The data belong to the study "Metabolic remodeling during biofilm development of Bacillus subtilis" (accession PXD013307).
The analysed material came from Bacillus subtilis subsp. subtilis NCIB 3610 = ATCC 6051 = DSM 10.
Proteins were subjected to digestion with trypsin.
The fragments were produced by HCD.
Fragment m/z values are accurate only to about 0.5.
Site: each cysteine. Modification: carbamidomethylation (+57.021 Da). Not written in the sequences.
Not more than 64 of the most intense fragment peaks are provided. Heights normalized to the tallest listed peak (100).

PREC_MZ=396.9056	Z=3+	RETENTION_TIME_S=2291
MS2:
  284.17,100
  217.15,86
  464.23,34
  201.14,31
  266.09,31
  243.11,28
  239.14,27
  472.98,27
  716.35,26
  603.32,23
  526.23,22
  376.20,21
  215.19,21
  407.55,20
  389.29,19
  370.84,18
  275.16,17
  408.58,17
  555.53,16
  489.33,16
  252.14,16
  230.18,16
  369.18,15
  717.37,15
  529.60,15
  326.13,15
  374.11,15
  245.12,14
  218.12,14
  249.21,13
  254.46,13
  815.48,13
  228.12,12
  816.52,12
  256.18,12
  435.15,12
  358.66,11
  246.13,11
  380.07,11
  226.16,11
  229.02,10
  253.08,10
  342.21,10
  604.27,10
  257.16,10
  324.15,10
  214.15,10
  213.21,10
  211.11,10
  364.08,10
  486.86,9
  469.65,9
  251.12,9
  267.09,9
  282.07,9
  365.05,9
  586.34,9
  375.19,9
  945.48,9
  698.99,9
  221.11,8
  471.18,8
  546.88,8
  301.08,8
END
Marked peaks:
217.15: a2
245.12: b2
275.16: y2
358.66: y6²⁺
374.11: b3
376.20: y3
464.23: y8-H2O²⁺ or y8-NH3²⁺
472.98: y8²⁺
489.33: y4
586.34: b5 or y5-NH3
603.32: y5
604.27: y5+i
716.35: y6
717.37: y6+i
815.48: y7
Peptide: MIEVLNLTKK 0.99
PTMs: none; Calculated mass: 1187.6948 Da; Share of listed intensity explained: 31%; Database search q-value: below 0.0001; Protein match: Uncharacterized ABC transporter ATP-binding protein YybJ (yybJ, P37494)